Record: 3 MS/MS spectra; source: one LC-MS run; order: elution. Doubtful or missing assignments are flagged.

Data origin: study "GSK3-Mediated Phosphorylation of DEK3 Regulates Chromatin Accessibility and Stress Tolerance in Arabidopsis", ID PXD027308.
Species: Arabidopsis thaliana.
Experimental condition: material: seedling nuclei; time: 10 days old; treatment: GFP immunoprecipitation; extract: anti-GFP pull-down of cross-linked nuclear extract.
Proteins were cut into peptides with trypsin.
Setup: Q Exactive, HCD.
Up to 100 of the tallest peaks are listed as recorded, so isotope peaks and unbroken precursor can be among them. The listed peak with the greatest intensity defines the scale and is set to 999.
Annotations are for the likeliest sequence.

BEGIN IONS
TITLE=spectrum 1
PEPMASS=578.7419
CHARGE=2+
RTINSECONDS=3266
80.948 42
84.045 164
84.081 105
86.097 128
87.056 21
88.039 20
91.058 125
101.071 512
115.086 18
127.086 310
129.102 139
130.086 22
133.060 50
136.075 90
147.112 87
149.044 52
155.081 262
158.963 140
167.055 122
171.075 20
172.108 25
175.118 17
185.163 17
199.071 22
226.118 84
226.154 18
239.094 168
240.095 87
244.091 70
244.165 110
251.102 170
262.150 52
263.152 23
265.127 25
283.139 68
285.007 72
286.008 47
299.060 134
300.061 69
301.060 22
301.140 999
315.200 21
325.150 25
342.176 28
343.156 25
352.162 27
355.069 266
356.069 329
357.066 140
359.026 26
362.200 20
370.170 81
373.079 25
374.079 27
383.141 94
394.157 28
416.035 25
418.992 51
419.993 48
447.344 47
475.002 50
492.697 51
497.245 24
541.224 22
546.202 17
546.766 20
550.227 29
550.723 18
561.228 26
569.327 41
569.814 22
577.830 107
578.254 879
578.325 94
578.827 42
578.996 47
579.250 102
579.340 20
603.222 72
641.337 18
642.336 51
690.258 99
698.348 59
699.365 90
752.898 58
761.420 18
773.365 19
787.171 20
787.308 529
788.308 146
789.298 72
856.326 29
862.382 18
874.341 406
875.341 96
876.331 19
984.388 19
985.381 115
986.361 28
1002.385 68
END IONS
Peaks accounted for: Imm-Q-NH3 = 84.05, Imm-K-NH3 = 84.08, Imm-Q = 101.07, a2 = 127.09, y1-H2O = 129.10, y1-NH3 = 130.09, Imm-Y = 136.08, y1 = 147.11, b2 = 155.08, b3-H2O = 265.13, b3 = 283.14, a4 = 342.18, b4-H2O = 352.16, b4 = 370.17, y3 = 383.14, y7²⁺ = 394.16, y9-H2O²⁺ = 492.70, y10-H2O²⁺ = 541.22, y4 = 546.20, y10²⁺ = 550.23, y10²⁺ 13C = 550.72, y5 = 603.22, y6 = 690.26, y7 = 787.31, y7 13C = 788.31, y7 13C2 = 789.30, y8-H2O = 856.33, y8 = 874.34, y8 13C = 875.34, y8 13C2 = 876.33, y9-H2O = 984.39, y9-NH3 = 985.38, y9 = 1002.39
Best match: GPQSPSGYSC[+45.9877]K
How sure: probable

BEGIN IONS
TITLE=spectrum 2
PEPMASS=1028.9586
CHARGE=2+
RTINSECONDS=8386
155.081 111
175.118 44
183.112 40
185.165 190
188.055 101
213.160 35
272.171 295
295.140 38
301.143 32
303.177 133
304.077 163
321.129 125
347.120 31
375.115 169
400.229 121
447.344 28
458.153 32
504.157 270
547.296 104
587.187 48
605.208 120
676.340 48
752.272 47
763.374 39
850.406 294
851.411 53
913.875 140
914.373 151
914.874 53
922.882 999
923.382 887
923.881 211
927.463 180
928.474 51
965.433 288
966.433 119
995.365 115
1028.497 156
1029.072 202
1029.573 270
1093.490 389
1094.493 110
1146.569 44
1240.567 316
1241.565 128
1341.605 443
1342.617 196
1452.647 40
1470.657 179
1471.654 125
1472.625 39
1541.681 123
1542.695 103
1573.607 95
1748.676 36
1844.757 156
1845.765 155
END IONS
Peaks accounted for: int. PG = 155.08, y1 = 175.12, a2 = 185.17, b2 = 213.16, y2 = 272.17, int. PGC[+45.9877] = 304.08, int. PGC[+45.9877]A = 375.12, y3 = 400.23, int. PGC[+45.9877]AE = 504.16, y4 = 547.30, int. PGC[+45.9877]AET = 605.21, y5 = 676.34, y6 = 763.37, y7 = 850.41, y7 13C = 851.41, y16-H2O²⁺ = 913.88, y16-H2O²⁺ 13C = 914.37, y16-H2O²⁺ 13C2 = 914.87, y16²⁺ = 922.88, y16²⁺ 13C = 923.38, y16²⁺ 13C2 = 923.88, y8 = 965.43, y8 13C = 966.43, y9 = 1093.49, y9 13C = 1094.49, y10 = 1240.57, y10 13C = 1241.57, y11 = 1341.61, y11 13C = 1342.62, y12-H2O = 1452.65, y12 = 1470.66, y12 13C = 1471.65, y13 = 1541.68, y13 13C = 1542.70, y16 = 1844.76, y16 13C = 1845.77
Best match: VIPGC[+45.9877]AETFQDSSEFQPR
How sure: probable

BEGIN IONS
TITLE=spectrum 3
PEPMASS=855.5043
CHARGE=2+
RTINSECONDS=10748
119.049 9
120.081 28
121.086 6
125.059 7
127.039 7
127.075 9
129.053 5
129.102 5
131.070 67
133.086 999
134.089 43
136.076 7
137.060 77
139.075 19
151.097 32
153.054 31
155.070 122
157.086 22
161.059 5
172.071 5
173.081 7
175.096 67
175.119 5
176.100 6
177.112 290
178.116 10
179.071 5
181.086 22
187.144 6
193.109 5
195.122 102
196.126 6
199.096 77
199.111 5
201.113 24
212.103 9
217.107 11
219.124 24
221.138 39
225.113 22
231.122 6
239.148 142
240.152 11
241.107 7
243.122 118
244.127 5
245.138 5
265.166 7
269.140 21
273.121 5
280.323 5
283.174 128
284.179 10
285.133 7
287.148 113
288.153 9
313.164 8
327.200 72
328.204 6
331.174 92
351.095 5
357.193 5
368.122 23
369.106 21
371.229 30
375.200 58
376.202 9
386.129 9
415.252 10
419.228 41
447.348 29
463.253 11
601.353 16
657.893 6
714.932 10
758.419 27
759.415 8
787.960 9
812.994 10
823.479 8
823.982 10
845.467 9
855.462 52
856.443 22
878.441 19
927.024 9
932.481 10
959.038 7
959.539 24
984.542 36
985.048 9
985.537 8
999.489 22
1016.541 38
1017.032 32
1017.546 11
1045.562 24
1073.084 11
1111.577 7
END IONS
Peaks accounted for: no assignments
Best match: no confident match